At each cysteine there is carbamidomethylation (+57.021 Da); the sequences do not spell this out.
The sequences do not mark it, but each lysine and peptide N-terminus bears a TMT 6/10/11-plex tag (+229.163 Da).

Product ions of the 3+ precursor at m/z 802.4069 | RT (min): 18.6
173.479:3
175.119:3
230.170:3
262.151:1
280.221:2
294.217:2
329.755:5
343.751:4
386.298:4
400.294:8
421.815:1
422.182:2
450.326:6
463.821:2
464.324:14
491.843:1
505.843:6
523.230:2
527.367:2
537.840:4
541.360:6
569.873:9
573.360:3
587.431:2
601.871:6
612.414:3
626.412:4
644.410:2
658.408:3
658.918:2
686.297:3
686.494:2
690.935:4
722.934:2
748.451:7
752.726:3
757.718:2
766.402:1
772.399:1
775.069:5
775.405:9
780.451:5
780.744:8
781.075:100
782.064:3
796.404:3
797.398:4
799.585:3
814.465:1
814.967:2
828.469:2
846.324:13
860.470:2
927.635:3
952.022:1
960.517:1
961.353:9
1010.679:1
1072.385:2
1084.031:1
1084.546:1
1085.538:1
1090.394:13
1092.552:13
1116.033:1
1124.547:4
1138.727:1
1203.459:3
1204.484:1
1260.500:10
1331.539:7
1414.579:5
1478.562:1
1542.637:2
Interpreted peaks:
175.119,y1 +R
262.151,y2 +S
422.182,y3 +C
523.230,y4 +T
686.297,y5 +Y
846.324,y6 +C
961.353,y7 +D
1090.394,y8 +E
1260.500,y10 +GI
1331.539,y11 +A
1478.562,y12 +M[Oxidation]
587.431,b1 +K
294.217,b1^2
686.494,b2 +V
343.751,b2^2
799.585,b3 +L
400.294,b3^2
927.635,b4 +Q
464.324,b4^2
537.840,b5^2 +M[Oxidation]
573.360,b6^2 +A
601.871,b7^2 +G
658.408,b8^2 +I
722.934,b9^2 +E
780.451,b10^2 +D
860.470,b11^2 +C
1072.385,y8-18
1414.579,y12-64
1542.637,y13-64
1010.679,b5-64
781.075,parent-64^3
796.404,parent-18^3
230.170,cleaved tag
Interpretation: KVLQM[Oxidation]AGIEDCYTCSR - 0.99
Modified residues: oxidation on M5
Formula: C95[13C]8H171N25[15N]2O32S3
Calculated monoisotopic mass: 2404.1955 Da
Precursor error: +1.4 ppm
Protein match: Small ribosomal subunit protein uS5 (CHLRE_01g039250v5, A0A2K3E794)
Location: 210-225
Protein's organism: Chlamydomonas reinhardtii
Measured neutral mass: 2404.199 Da
Order taken from the database: none

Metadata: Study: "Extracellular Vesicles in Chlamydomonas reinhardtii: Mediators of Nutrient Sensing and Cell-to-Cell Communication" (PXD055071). Taxon: Chlamydomonas reinhardtii. Conditions of this sample: material: extracellular vesicles from culture medium. The peptides come from proteins digested with trypsin. Setup: Orbitrap Fusion, HCD.